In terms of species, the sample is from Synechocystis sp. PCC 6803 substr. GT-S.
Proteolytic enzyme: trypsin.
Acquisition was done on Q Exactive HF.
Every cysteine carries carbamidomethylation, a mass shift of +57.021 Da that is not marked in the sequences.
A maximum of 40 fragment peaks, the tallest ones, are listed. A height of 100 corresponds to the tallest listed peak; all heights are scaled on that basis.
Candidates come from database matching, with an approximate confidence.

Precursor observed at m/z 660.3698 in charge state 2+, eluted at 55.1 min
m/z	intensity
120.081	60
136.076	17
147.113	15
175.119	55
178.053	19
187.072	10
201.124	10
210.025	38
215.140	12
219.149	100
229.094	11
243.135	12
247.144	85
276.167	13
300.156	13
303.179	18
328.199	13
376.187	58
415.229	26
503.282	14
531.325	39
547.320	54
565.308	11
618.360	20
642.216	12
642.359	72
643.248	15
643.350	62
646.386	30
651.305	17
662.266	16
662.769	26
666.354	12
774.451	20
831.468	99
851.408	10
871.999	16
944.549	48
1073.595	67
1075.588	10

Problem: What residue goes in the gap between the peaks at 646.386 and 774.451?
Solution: The step is 128.065; glutamine (Q) has residue mass 128.059 and matches it.

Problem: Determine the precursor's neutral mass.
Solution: Neutral mass = 2 × (m/z − 1.00728) = 1318.725 Da.

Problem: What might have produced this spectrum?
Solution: FVELGQVSAIRT
Confidence: very high, 99%

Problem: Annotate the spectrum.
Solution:
  120.081 imm F
  215.140 internal EL-CO
  219.149 a2
  243.135 internal EL
  247.144 b2
  276.167 y2
  300.156 internal ELG
  376.187 b3
  547.320 y5
  646.386 y6
  774.451 y7
  831.468 y8
  944.549 y9
  1073.595 y10

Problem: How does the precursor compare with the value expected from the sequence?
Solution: The error is +0.4 ppm relative to the theoretical m/z of 660.3695.

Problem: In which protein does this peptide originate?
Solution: Phycobiliprotein ApcE (apcE, Q55544), residues 691 to 702.